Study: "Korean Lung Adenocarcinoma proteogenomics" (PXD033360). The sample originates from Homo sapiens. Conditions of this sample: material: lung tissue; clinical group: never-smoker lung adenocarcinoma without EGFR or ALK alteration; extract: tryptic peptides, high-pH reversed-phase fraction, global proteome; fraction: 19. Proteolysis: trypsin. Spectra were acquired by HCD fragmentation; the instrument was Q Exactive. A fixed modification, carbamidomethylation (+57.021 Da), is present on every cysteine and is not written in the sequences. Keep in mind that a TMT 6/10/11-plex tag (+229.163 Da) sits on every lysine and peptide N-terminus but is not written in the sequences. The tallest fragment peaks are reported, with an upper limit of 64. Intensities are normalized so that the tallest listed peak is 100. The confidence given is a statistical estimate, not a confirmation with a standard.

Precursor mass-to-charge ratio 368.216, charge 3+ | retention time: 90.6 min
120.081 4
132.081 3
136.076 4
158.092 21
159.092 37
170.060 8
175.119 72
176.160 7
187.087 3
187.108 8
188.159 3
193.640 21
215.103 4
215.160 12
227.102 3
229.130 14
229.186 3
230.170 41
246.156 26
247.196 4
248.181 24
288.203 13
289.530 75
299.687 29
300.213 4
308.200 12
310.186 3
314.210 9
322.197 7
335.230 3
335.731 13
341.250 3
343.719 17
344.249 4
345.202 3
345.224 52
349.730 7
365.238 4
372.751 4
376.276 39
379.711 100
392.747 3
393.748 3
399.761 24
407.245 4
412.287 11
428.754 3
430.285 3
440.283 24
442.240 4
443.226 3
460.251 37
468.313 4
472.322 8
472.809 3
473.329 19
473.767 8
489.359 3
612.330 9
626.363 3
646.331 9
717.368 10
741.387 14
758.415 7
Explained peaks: 175.12 y1, 246.16 y2, 345.22 y3, 460.25 y4, 646.33 y5, 717.37 y6, 193.64 b1++, 322.20 b3++, 758.42 b4, 379.71 b4++, 158.09 y1-NH3, 229.13 y2-NH3, 442.24 y4-H2O, 443.23 y4-NH3, 440.28 b2-NH3, 626.36 b3-NH3, 741.39 b4-NH3, 187.11 internal-DV-CO, 215.10 internal-DV, 159.09 Imm-W, 230.17 whole tag
Top candidate: RAWDVAR
Estimated confidence: 0.99
Mods: only the fixed ones; Monoisotopic mass: 1101.6246 Da; Explained intensity: 55%; Bonds covered: 6 of 6; Taxon: Homo sapiens; Order not fixed by the main ion series: none